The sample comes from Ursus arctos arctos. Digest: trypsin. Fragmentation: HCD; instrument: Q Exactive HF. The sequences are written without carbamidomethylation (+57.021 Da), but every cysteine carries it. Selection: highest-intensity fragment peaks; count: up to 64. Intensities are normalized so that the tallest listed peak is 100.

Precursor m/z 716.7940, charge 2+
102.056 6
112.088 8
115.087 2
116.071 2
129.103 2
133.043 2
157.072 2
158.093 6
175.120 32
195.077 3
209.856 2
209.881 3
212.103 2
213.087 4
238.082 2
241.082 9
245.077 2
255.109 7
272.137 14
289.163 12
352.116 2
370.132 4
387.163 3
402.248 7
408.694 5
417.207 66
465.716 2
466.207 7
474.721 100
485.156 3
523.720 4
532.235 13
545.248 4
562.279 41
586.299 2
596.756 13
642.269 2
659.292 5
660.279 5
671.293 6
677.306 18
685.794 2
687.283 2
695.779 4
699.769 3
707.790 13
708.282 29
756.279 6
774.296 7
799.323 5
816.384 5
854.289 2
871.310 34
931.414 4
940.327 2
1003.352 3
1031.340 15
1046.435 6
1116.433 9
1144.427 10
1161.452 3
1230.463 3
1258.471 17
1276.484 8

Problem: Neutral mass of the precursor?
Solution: 1431.573 Da, found by subtracting 1.00728 from the m/z and multiplying the difference by 2.

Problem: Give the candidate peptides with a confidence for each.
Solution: (pyro)-QEEDDRDCINR
How sure: secure, 99%

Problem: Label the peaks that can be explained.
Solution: 102.056: imm. E, 112.088: imm. R-NH3, 133.043: imm. C(cam), 158.093: y1-NH3, 175.120: y1, 213.087: a2, 241.082: b2, 245.077: ED internal, 272.137: y2-NH3, 289.163: y2, 352.116: b3-H2O, 370.132: b6-NH3 2+, 387.163: DDR internal, 402.248: y3, 408.694: y6-NH3 2+, 417.207: y6 2+, 465.716: y7-H2O 2+, 466.207: y7-NH3 2+, 474.721: y7 2+, 485.156: b4, 523.720: y8-NH3 2+, 532.235: y8 2+, 545.248: y4-NH3, 562.279: y4, 596.756: y9 2+, 659.292: y5-H2O, 660.279: y5-NH3, 677.306: y5, 707.790: p-H2O 2+, 708.282: p-NH3 2+, 756.279: b6, 816.384: y6-NH3, 854.289: b7-NH3, 871.310: b7, 931.414: y7-NH3, 1003.352: a8, 1031.340: b8, 1046.435: y8-NH3, 1116.433: a9, 1144.427: b9, 1258.471: b10